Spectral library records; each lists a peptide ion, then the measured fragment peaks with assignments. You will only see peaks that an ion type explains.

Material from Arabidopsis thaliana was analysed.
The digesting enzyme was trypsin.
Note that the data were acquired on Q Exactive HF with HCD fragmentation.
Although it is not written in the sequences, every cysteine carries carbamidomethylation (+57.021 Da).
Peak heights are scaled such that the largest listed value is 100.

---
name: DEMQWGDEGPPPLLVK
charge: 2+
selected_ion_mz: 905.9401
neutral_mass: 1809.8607
moz: [101.07, 104.05, 129.10, 130.09, 147.11, 159.09, 217.08, 245.08, 246.18, 260.11, 315.14, 358.11, 359.26, 376.12, 405.25, 486.16, 488.18, 504.17, 518.33, 569.40, 662.26, 666.46, 690.25, 709.38, 718.39, 747.28, 763.51, 820.53, 931.57, 949.57, 1064.60, 1121.62, 1307.70]
i: [10, 20, 12, 14, 30, 4, 17, 100, 29, 67, 4, 4, 21, 43, 4, 3, 3, 43, 4, 11, 8, 17, 22, 12, 12, 9, 54, 56, 8, 17, 20, 94, 71]
annotation: ["immonium Q", "immonium M", "y1-18", "y1-17", "y1", "immonium W", "a2", "b2", "y2", "internal MQ", "internal QW", "b3-18", "y3", "b3", "internal PPPL", "b4-18", "internal WGDE", "b4", "internal PPPLL", "y5", "a5", "y6", "b5", "y13-18^2", "y13^2", "b6", "y7", "y8", "y9-18", "y9", "y10", "y11", "y12"]
Chance of being right: 99%

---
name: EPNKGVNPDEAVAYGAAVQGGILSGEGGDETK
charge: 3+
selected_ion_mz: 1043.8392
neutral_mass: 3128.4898
moz: [129.10, 136.08, 147.11, 228.13, 248.16, 292.13, 299.17, 342.13, 413.16, 606.27, 616.80, 721.36, 739.38, 771.37, 792.33, 806.88, 842.41, 879.37, 992.45, 1105.55, 1133.54, 1162.56, 1219.58, 1232.58, 1250.59, 1321.63, 1330.61, 1347.63, 1446.71, 1517.73, 1645.81, 1683.83]
i: [8, 29, 12, 10, 9, 9, 9, 10, 12, 39, 8, 20, 7, 11, 56, 11, 22, 80, 66, 8, 7, 34, 100, 12, 10, 9, 39, 51, 35, 10, 10, 7]
annotation: ["y1-18", "immonium Y", "y1", "internal VQ", "y2", "internal AYG", "internal AVQ", "internal PDE", "internal PDEA", "y6", "b12-18^2", "b7-18", "b7", "b15^2", "y8", "b16^2", "b17^2", "y9", "y10", "y11", "b11-18", "y12", "y13", "b12-18", "b12", "b13", "y14-17", "y14", "y15", "y16", "y18", "b17"]
Chance of being right: 99%

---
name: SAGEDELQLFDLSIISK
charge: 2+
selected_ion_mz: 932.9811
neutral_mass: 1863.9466
moz: [120.08, 129.10, 131.08, 147.11, 159.08, 187.07, 216.10, 234.15, 245.08, 302.10, 327.13, 345.14, 347.23, 358.16, 442.15, 460.17, 460.31, 547.34, 571.20, 589.21, 660.43, 684.29, 702.30, 775.46, 922.52, 1035.61, 1146.65, 1163.67, 1276.76, 1520.81]
i: [14, 11, 18, 17, 16, 20, 23, 79, 9, 70, 12, 14, 42, 13, 19, 14, 14, 39, 37, 13, 19, 16, 16, 46, 100, 66, 16, 79, 47, 15]
annotation: ["immonium F", "y1-18", "a2", "y1", "b2", "internal GE", "b3", "y2", "internal ED", "internal GED", "b4-18", "b4", "y3", "internal DEL", "b5-18", "b5", "y4", "y5", "b6-18", "b6", "y6", "b7-18", "b7", "y7", "y8", "y9", "y10-17", "y10", "y11", "y13"]
Chance of being right: 99%

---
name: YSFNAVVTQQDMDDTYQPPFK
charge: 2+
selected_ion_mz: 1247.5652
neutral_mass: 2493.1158
moz: [120.08, 136.08, 147.11, 251.10, 262.12, 285.16, 333.16, 349.15, 380.16, 384.22, 391.23, 420.19, 470.28, 484.22, 488.29, 512.21, 555.26, 565.24, 566.23, 583.25, 599.32, 616.35, 654.33, 664.31, 665.30, 682.31, 753.39, 764.37, 781.39, 880.46, 995.48, 1110.51, 1241.54, 1356.58, 1484.64, 1595.67, 1713.73, 1812.83]
i: [7, 6, 4, 2, 5, 8, 7, 2, 3, 2, 13, 10, 4, 6, 100, 4, 2, 5, 6, 14, 2, 5, 2, 6, 9, 9, 2, 5, 4, 4, 5, 4, 3, 7, 2, 2, 8, 5]
annotation: ["immonium F", "immonium Y", "y1", "b2", "internal FN", "internal NAV", "internal FNA", "internal SFN", "b3-18", "internal NAVV", "y3", "internal SFNA", "y4-18", "a4", "y4", "b4", "a5", "b5-18", "b5-17", "b5", "y5-17", "y5", "a6", "b6-18", "b6-17", "b6", "a7", "b7-17", "b7", "y7", "y8", "y9", "y10", "y11", "y12", "y13-17", "y14", "y15"]
Chance of being right: 99%

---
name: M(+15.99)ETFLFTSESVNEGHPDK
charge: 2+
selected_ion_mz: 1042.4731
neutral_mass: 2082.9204
moz: [120.08, 129.10, 147.11, 214.12, 249.12, 259.07, 277.08, 359.19, 360.12, 378.13, 507.19, 525.20, 638.29, 767.34, 796.35, 982.46, 1111.49, 1198.53, 1299.57, 1446.64]
i: [22, 20, 12, 13, 19, 18, 63, 100, 30, 49, 54, 46, 27, 23, 21, 22, 25, 22, 59, 86]
annotation: ["immonium F", "y1-18", "y1", "internal VN", "internal TF", "b2-18", "b2", "y3", "b3-18", "b3", "b4-18", "b4", "b5", "b6-18", "y7", "y9", "y10", "y11", "y12", "y13"]
Chance of being right: 99%